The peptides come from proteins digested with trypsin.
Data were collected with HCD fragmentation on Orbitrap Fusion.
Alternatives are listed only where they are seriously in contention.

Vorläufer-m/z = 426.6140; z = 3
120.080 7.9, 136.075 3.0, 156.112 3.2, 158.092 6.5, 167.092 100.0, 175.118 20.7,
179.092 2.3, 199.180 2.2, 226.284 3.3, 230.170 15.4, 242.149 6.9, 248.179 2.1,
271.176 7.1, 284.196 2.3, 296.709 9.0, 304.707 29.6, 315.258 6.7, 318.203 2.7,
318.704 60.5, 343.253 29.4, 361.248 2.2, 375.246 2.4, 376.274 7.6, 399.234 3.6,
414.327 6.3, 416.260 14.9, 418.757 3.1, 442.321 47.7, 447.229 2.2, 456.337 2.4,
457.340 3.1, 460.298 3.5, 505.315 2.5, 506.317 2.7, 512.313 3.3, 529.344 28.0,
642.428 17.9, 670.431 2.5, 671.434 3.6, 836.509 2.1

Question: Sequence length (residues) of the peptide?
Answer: Residues: 9.

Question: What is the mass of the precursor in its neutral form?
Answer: The expression (m/z − 1.00728) × 3 evaluates to 1276.820 Da.

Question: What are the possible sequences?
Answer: (tmt)-LVH(cam)IIGALR, probability 0.90

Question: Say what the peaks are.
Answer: {"158.09": "y1-NH3", "175.12": "y1", "230.17": "cleaved tag", "242.15": "internal-IGA", "271.18": "y2-NH3", "284.20": "internal-IIG", "315.26": "a1", "318.70": "b3++", "343.25": "b1", "375.25": "b4++", "399.23": "y4-NH3", "414.33": "a2", "416.26": "y4", "418.76": "y7++", "442.32": "b2", "460.30": "b6++", "512.31": "y5-NH3", "529.34": "y5", "642.43": "y6", "836.51": "y7"}

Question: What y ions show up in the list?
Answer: y1, y4, y5, y6 and y7.

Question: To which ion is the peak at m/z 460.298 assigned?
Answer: That peak, m/z 460.298, is b6++: the first 6 residues (LVHIIG), charge 2+.

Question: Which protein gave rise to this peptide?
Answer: Transmembrane protein 43 (TMEM43, Q9BTV4), residues 88 to 96.